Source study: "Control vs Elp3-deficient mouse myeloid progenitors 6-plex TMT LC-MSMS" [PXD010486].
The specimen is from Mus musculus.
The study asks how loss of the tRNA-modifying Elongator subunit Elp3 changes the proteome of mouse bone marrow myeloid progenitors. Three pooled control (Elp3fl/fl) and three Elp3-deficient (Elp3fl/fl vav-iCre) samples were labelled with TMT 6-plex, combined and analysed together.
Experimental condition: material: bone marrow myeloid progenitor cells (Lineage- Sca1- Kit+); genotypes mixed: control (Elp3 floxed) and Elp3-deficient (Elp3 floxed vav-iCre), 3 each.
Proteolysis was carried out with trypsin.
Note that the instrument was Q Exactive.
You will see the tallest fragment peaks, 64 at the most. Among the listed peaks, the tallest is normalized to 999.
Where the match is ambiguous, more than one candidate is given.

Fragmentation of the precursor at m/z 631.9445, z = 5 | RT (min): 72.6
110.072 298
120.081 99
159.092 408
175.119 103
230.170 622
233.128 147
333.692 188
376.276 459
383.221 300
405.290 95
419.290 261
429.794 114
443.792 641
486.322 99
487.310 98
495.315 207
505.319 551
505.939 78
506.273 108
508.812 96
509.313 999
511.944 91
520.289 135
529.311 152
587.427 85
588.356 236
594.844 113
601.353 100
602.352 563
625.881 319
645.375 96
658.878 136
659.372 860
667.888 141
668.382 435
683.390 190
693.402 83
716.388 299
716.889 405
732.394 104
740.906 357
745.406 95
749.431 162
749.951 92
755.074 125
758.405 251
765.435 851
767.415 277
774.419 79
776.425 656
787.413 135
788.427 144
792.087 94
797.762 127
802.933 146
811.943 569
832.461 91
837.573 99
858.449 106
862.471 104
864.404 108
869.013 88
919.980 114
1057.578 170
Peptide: (tmt)-K(tmt)LGEMWNN(deam)TAADDK(tmt)QPYEK(tmt) - 0.98
Mods: a TMT 6/10/11-plex tag on the N-terminus, a TMT 6/10/11-plex tag on K1, deamidation on N8, a TMT 6/10/11-plex tag on K14 and a TMT 6/10/11-plex tag on K19
Error: +2.6 ppm
Matched intensity: 70%
Cleavages seen: 16 of 18
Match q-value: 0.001
Protein match: High mobility group protein B1 (Hmgb1, P63158)
Organism: Mus musculus
Order taken from the database: L2-E4
Marked peaks:
159.092: Imm-W
230.170: cleaved tag
376.276: y1
383.221: y4^2
443.792: b4^2
486.322: internal K(tmt)Q
487.310: y2-18
505.319: y2
509.313: b5^2
587.427: b1
601.353: internal DK(tmt)Q
602.352: b6^2
625.881: y6^2
659.372: b7^2
668.382: y3
683.390: y7^2
716.889: b8^2
732.394: y8-17^2
740.906: y8^2
755.074: b14^3
758.405: b9-18^2
765.435: y4
767.415: b9^2
776.425: y9^2
797.762: b15^3
802.933: b10^2
811.943: y10^2
862.471: y11^2
919.980: y12^2